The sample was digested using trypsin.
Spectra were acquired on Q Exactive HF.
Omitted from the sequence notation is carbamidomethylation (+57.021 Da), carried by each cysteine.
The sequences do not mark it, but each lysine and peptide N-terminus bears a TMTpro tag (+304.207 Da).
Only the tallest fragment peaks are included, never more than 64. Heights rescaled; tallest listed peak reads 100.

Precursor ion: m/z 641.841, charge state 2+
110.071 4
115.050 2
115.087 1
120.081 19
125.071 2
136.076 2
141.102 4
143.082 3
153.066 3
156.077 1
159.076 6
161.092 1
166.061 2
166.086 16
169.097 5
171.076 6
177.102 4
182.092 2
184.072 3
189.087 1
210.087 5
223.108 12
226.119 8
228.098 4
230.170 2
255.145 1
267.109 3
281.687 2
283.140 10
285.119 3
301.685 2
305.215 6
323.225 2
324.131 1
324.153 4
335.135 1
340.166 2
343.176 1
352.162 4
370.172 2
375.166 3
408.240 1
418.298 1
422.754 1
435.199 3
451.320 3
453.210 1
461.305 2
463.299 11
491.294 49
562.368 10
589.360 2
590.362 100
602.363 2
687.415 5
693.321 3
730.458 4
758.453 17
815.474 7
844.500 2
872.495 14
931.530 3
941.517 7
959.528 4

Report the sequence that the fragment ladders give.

The neutral mass calculated from the precursor m/z 641.841 and charge 2+ is 1281.667 Da.

The y ions, taken from the C-terminus, build up from water plus a proton (19.018):
y1 166.086: +147.068 = F
y2 223.108: +57.022 = G
y3 324.153: +101.045 = T
y? 693.321: +369.168 = a gap that this step does not resolve
Last y ion to MH+: 589.35 = a gap, perhaps E + R, or V + W, after taking off the terminal +304.21

Starting from a proton (1.007), the b series reads from the N-terminus:
b1 491.294: +490.287 = W with the terminal +304.21
b2 590.362: +99.068 = V
b3 687.415: +97.053 = P
b4 758.453: +71.038 = A
b5 815.474: +57.021 = G
b6 872.495: +57.021 = G
b7 959.528: +87.033 = S
Taking water and the last b ion from MH+ leaves 305.14 = a gap that this step does not resolve

Peptide match WVPAGGSTGF; calc. mass 1281.668 Da.

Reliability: confident
Peak annotations:
115.050,int(GG)
120.081,F immonium
141.102,int(PA-CO)
159.076,int(TG)
161.092,int(ST-CO)
166.086,y1
169.097,int(PA)
171.076,int(ST-H2O)
189.087,int(ST)
223.108,y2
226.119,int(PAG)
283.140,int(PAGG)
305.215,cleaved tag
324.153,y3
370.172,int(PAGGS)
463.299,a1
491.294,b1
562.368,a2
590.362,b2
687.415,b3
693.321,y8
730.458,a4
758.453,b4
815.474,b5
844.500,a6
872.495,b6
931.530,a7
941.517,b7-H2O
959.528,b7